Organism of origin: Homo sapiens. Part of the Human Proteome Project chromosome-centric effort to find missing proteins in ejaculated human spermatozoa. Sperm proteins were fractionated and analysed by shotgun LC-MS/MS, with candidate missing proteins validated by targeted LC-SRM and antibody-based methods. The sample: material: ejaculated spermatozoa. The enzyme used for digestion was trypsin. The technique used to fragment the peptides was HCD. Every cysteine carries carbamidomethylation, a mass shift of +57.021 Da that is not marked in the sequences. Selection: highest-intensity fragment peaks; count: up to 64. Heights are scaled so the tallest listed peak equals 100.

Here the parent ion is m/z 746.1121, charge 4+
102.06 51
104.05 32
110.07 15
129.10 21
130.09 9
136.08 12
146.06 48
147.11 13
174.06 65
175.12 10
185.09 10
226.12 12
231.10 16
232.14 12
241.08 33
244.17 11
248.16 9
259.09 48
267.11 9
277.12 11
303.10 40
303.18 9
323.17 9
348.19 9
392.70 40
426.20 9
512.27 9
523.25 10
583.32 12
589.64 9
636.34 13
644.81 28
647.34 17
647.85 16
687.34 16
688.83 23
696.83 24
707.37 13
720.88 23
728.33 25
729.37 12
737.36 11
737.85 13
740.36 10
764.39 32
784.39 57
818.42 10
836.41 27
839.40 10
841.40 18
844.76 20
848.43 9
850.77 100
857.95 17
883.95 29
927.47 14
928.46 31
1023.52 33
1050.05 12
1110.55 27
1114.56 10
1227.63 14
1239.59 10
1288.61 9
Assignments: y1 +K at 147.11; y2 +T at 248.16; y7 at 687.34; y8 +P at 784.39; y8(2+) at 392.70; y11 +PAA at 1023.52; y11(2+) at 512.27; y12 +S at 1110.55; y13 +E at 1239.59; y14(2+) +H at 688.83; y17(2+) +PLK at 857.95; y21(2+) at 1050.05; y22(2+) +E at 1114.56; y24(3+) +PQ at 818.42; y25(3+) +P at 850.77; b1 +[Acetyl]-M at 174.06; b2 +E at 303.10; y1-H2O at 129.10; y1-NH3 at 130.09; a1 at 146.06; SP internal at 185.09; PQ internal at 226.12; EE-CO internal at 231.10; EE-H2O internal at 241.08; EE internal at 259.09; HE internal at 267.11; PPQ internal at 323.17; PQEA internal at 426.20; PPQEA internal at 523.25; E immonium at 102.06; M immonium at 104.05; H immonium at 110.07
Best hit: [Acetyl]-MEEPPQEALAEPLKHESPAAPSSAGHTK
P(correct): 0.99
Error: -1.5 ppm
Intensity explained: 62%
Bonds covered: 15 of 27
From protein: Testis-specific expressed protein 55 (TEX55, Q96M34)
Species: Homo sapiens
Observed mass: 2980.419 Da
Order taken from the database: P5-Q6, A8-E11, P12-K14, P18-A20, S22-H26